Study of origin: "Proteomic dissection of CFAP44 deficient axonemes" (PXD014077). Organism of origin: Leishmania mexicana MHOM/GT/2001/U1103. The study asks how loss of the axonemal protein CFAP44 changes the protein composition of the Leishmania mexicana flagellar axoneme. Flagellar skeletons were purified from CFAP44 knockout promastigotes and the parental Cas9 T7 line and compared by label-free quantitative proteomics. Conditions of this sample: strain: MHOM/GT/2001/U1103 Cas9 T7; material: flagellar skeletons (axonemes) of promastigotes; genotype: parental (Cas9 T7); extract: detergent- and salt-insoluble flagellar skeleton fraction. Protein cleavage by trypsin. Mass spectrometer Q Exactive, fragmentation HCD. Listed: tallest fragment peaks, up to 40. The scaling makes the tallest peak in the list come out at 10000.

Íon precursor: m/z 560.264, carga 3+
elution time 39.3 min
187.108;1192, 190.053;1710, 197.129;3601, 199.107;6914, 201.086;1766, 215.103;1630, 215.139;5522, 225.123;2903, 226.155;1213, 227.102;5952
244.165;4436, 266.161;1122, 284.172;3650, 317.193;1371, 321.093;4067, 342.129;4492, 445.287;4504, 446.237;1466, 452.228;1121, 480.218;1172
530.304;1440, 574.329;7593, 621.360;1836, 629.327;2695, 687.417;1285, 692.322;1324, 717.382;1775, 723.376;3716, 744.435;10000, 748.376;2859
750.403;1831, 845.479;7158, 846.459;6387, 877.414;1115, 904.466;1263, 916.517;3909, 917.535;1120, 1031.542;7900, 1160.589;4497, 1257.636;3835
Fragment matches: y(4) (445.287); y(5) (574.329); y(6) (687.417); y(7) (744.435); y(8) (845.479); y(9) (916.517); y(10) (1031.542); y(11) (1160.589); y(12) (1257.636); y(12)++ (629.327); b(1) (190.053); b(2) (321.093); internal-TP (199.107); internal-EA (201.086); internal-PE (227.102); internal-PED (342.129)
First choice: [Acetyl]-M[Oxidation]MTPEDATGLEAARK 80% / [Acetyl]-MM[Oxidation]TPEDATGLEAARK 15%
Same sequence; the site is what is uncertain.
Observed mass: 1677.770 Da